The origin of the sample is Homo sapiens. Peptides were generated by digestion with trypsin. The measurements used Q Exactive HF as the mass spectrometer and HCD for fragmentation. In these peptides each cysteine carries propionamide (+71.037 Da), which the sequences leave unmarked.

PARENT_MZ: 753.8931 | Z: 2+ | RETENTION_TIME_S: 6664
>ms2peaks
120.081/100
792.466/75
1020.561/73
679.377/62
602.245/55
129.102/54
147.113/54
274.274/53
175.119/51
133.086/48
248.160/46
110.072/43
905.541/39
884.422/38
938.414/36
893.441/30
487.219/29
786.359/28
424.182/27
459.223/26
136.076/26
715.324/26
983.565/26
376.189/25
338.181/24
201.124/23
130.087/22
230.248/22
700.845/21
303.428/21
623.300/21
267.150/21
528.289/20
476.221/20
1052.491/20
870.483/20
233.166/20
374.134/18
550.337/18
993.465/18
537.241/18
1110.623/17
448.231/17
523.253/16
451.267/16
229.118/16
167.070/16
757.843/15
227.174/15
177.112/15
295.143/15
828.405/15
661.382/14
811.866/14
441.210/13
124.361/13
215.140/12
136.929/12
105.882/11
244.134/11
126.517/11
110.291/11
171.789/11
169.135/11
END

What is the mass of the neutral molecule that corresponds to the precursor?
Multiplying (m/z − 1.00728) by 2 gives a neutral mass of 1505.772 Da.

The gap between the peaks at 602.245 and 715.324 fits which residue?
A gap of 113.079 fits leucine or isoleucine (L/I), residue mass 113.084.

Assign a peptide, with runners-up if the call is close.
[Gln->pyro-Glu]-QDFIDLIEVIYR (prob. 99%)

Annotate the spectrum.
F immonium at 120.081, Y immonium at 136.076, y1 at 175.119, y2 at 338.181, b3 at 374.134, int. DFI at 376.189, y3 at 451.267, a4 at 459.223, b4 at 487.219, y4 at 550.337, b5 at 602.245, y5 at 679.377, b6 at 715.324, y6 at 792.466, b7 at 828.405, y7 at 905.541, y8 at 1020.561

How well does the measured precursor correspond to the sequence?
Since the calculated m/z is 753.8956, the error works out to -3.3 ppm.

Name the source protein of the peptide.
Thioredoxin-like protein 4B (TXNL4B, Q9NX01), residues 110 to 121.